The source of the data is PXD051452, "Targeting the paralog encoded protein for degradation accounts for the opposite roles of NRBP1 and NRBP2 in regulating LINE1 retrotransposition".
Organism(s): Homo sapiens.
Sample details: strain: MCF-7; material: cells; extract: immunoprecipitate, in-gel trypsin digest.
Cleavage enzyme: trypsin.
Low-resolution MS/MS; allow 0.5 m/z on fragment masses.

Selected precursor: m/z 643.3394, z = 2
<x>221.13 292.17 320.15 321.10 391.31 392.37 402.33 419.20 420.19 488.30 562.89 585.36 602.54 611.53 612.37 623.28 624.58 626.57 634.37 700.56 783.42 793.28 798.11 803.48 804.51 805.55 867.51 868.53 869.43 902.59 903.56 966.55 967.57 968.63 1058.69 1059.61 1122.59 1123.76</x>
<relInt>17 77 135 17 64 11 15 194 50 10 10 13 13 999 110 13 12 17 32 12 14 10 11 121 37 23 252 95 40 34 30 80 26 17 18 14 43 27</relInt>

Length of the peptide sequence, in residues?
Number of residues: 11.

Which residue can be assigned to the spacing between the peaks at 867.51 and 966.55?
Delta = 99.04; match: valine (V) (residue mass 99.07).

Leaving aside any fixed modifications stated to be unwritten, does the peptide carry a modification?
Yes: an acetaldehyde adduct on the N-terminus and oxidation on M10.

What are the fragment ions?
y7 = 867.51 | y8 +V = 966.55 | y10 +GV = 1122.59 | b2 +(+26.02)-HG = 221.13 | b3 +V = 320.15 | b4 +V = 419.20 | b6-H2O = 611.53 | b8-H2O = 783.42 | a3 = 292.17 | a4 = 391.31 | p-H2O²⁺ = 634.37 | b4 M+1 = 420.19 | b6-H2O M+1 = 612.37 | y7 M+1 = 868.53 | y8 M+1 = 967.57 | y10 M+1 = 1123.76

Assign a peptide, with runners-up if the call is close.
1. (+26.02)-HGVVPLATYM(+15.99)R (0.85)

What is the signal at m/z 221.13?
The ion b2 gives the peak at m/z 221.13; it corresponds to the first 2 residues (HG), charge 1+.

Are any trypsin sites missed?
Zero.

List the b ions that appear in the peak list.
b2, b3 and b4.

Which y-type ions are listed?
y7, y8 and y10.